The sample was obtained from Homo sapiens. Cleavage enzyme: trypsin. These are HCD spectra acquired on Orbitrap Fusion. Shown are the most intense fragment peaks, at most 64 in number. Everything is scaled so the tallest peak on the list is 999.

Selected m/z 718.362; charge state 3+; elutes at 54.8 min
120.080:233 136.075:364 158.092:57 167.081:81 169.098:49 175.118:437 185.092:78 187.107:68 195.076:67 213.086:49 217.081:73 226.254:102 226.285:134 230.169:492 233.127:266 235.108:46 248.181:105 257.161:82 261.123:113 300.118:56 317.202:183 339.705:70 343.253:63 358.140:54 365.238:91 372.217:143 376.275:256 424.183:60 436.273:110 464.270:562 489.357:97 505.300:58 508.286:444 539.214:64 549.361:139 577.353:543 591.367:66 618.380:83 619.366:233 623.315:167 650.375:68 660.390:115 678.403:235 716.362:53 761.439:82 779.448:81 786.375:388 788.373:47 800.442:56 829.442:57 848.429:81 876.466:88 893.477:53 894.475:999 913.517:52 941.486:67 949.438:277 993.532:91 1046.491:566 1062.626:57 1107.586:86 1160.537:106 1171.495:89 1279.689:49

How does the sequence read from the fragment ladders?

The precursor appears at m/z 718.362 with charge 3+; its neutral mass is 2152.064 Da.

y-ion series, C-terminus onward, starting at 19.018 (water plus a proton):
y1 175.118: +156.100 = R
y 508.286: +333.168 = an unassigned stretch
y 623.315: +115.029 = D
y 786.375: +163.060 = Y
y 949.438: +163.063 = Y
y 1046.491: +97.053 = P
y 1160.537: +114.046 = N
Delta mass, final y ion to intact peptide (MH+): 992.53 = an unassigned stretch

Beginning at a proton (1.007), read the b ions from the N-terminus:
b1 317.202: +316.195 = S with the terminal +229.16
b2 464.270: +147.068 = F
b3 577.353: +113.083 = L/I
b4 678.403: +101.050 = T
b5 779.448: +101.045 = T
b6 894.475: +115.027 = D
b8 1107.586: +213.111 = a mass that would fit G + R, or N + V

b 894.475 plus y 1160.537 differs from the neutral mass plus two protons by 99.07 = V

Sequence with mass gaps: [+229.1629]-SFLTTDVNPYYD(333.168 Da)R. Any L could be I.

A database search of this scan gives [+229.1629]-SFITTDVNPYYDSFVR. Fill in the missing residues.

333.168 = SFV (calculated 333.169)
The peptide's calculated mass is 2152.068 Da.

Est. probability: 99%
What each peak is: 175.118 -> y1, 508.286 -> y4, 623.315 -> y5, 786.375 -> y6, 949.438 -> y7, 1046.491 -> y8, 1160.537 -> y9, 317.202 -> b1, 464.270 -> b2, 577.353 -> b3, 678.403 -> b4, 779.448 -> b5, 894.475 -> b6, 1107.586 -> b8, 158.092 -> y1-NH3, 257.161 -> y2-NH3, 660.390 -> b4-H2O, 761.439 -> b5-H2O, 876.466 -> b6-H2O, 436.273 -> a2, 549.361 -> a3, 217.081 -> internal TD, 233.127 -> internal PY-CO, 235.108 -> internal SF, 261.123 -> internal PY, 424.183 -> internal PYY, 539.214 -> internal PYYD, 120.080 -> Imm-F, 136.075 -> Imm-Y, 230.169 -> cleaved tag